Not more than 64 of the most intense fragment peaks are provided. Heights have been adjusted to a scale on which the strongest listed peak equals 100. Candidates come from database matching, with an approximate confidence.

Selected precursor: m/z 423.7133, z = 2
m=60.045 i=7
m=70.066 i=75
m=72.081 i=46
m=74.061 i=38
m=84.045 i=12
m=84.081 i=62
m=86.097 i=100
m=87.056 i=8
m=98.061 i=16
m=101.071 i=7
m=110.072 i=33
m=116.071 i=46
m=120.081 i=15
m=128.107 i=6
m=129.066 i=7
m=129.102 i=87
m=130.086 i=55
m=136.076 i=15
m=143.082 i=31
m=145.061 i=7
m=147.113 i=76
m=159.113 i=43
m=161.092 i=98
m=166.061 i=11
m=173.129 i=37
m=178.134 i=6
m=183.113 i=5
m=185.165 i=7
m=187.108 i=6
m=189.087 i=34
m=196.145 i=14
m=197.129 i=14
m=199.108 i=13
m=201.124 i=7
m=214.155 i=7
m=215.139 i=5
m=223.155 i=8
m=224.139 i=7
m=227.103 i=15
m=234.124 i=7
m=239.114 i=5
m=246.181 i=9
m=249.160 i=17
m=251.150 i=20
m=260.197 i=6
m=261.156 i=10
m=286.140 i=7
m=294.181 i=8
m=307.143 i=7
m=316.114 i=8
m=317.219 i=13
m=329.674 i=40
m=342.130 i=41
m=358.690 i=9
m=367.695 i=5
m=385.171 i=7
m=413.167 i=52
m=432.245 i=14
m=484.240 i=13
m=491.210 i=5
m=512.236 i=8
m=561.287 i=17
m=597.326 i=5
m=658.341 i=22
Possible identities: {"TSPEDAVK": "99%"}
Modified residues: none
Precursor mass error: -1.2 ppm
Share of listed intensity explained: 57%
Order not shown by the fragments: T1-S2
Fragment annotation:
| m/z | ion |
|---|---|
| 147.113 | y(1) |
| 246.181 | y(2) |
| 317.219 | y(3) |
| 432.245 | y(4) |
| 561.287 | y(5) |
| 658.341 | y(6) |
| 329.674 | y(6)^2+ |
| 189.087 | b(2) |
| 286.140 | b(3) |
| 129.102 | y(1)-H2O |
| 130.086 | y(1)-NH3 |
| 74.061 | a(1) |
| 161.092 | a(2) |
| 316.114 | internal-EDA |
| 342.130 | internal-PED |
| 413.167 | internal-PEDA |
| 512.236 | internal-PEDAV |
| 60.045 | imm S |
| 70.066 | imm P |
| 72.081 | imm V |
| 84.045 | imm E-H2O |
| 84.081 | imm K-NH3 |

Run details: Organism of origin: Staphylococcus aureus. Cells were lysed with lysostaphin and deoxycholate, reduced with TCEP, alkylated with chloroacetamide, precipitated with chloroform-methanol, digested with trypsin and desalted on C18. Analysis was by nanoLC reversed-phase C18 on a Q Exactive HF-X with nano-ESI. The sample: strain: SA191REV (sequence type 239); material: cells; medium: LB. Protease used: trypsin.